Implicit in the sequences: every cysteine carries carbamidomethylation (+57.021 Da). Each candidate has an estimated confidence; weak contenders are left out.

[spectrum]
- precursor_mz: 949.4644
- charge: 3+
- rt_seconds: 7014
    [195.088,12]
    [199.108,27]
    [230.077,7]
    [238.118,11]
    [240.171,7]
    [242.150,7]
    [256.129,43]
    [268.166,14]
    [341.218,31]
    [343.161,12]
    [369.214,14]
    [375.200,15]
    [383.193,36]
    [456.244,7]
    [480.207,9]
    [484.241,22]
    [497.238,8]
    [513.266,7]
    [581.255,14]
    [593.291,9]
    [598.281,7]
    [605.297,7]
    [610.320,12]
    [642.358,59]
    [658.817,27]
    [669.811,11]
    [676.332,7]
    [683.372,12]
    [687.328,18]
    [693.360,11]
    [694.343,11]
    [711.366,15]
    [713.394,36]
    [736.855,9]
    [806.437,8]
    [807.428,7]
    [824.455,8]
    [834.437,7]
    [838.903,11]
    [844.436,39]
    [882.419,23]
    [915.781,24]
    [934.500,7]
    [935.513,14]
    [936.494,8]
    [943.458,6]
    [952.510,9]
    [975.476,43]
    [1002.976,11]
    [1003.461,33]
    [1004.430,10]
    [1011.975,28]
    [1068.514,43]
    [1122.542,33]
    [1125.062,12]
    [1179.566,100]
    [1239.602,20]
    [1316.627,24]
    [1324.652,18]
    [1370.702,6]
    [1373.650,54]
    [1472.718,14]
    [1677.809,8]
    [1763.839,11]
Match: TPGLDNLLQMSGFVGHGFMMAPAVAER
Est. probability: 99%
Mods: none
Monoisotopic mass: 2845.3714 Da
Precursor mass error: +0.0 ppm
Intensity explained: 91%
Bond coverage: 21 of 26
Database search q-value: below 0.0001
From protein: Sarcosine oxidase, beta subunit family protein (MXAN_3963, Q1D5D0)
Precursor neutral mass: 2845.371 Da
Assigned peaks: 195.088 internal-GH, 199.108 b2, 230.077 internal-DN, 238.118 b3-H2O, 242.150 internal-LQ, 256.129 b3, 268.166 internal-PGL, 341.218 a4, 343.161 internal-LDN, 369.214 b4, 375.200 y3, 383.193 internal-PGLD, 456.244 a5, 484.241 b5, 497.238 internal-PGLDN, 581.255 b6-NH3, 598.281 b6, 610.320 internal-PGLDNL, 642.358 y6, 658.817 y12^2, 683.372 a7, 687.328 y13^2, 693.360 b7-H2O, 694.343 b7-NH3, 711.366 b7, 713.394 y7, 736.855 y14^2, 806.437 b8-H2O, 807.428 b8-NH3, 824.455 b8, 838.903 y16^2, 844.436 y8, 882.419 y17^2, 915.781 y26^3, 934.500 b9-H2O, 943.458 prec-H2O^3, 952.510 b9, 975.476 y9, 1002.976 y19-H2O^2, 1003.461 y19-NH3^2, 1011.975 y19^2, 1068.514 y20^2, 1122.542 y10, 1125.062 y21^2, 1179.566 y11, 1239.602 y23^2, 1316.627 y12, 1324.652 y25^2, 1373.650 y13, 1472.718 y14, 1763.839 y17

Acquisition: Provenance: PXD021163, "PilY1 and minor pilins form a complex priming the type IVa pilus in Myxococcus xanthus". The sample derives from Myxococcus xanthus DK 1622. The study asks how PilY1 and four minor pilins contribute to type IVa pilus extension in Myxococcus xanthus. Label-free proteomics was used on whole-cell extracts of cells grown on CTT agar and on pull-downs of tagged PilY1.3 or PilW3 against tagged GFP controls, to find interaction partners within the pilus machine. Proteins were subjected to digestion with trypsin. These spectra were measured on Q Exactive.